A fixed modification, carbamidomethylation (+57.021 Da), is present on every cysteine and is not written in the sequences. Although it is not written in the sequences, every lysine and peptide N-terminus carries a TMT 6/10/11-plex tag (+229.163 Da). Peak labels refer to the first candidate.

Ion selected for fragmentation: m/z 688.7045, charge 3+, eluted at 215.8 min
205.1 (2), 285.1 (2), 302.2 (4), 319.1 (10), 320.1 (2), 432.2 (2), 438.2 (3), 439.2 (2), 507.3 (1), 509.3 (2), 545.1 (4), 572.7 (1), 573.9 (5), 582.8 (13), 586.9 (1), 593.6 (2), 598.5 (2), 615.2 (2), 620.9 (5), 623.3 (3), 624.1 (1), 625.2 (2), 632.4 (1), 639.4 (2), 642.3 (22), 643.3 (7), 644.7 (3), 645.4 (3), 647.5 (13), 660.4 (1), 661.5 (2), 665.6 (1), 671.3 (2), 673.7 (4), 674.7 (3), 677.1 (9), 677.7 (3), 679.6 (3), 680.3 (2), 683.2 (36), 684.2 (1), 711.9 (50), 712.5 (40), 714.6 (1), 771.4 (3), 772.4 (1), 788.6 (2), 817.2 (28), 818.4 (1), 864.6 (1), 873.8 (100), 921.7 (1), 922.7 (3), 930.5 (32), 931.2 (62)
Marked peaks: 302.2 y2-NH3; 319.1 y2; 545.1 y4; 573.9 b6++; 625.2 y5-NH3; 642.3 y5; 643.3 y5 M+1; 647.5 b7++; 711.9 b8++; 771.4 y6; 772.4 y6 M+1; 817.2 b10++; 873.8 b11++; 930.5 b12++
Proposed peptides: {"EATEKEFEPLLNW": "very high, 99%"}
Modifications: only the fixed ones
Share of listed intensity explained: 55%
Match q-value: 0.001
From protein: Endoplasmin (Hsp90b1, Q66HD0)
Cleavage: one end was not made by the enzyme
Residues whose order the peaks leave open: E1-E6

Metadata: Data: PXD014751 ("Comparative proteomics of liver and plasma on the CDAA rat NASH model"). The sample was obtained from Rattus norvegicus. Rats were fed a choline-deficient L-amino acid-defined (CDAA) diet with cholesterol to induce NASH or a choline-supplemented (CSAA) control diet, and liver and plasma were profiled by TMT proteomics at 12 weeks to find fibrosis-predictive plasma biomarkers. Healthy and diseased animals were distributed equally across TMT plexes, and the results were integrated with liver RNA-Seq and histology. The sample: strain: Han Wistar (RjHan:WI); time: 12 weeks on diet; diet: CDAA and CSAA animals mixed in one TMT plex. Digestion protease: trypsin. The peptide ions were fragmented by CID; the mass spectrometer was Orbitrap Fusion Lumos. Low-resolution MS/MS; allow 0.5 m/z on fragment masses.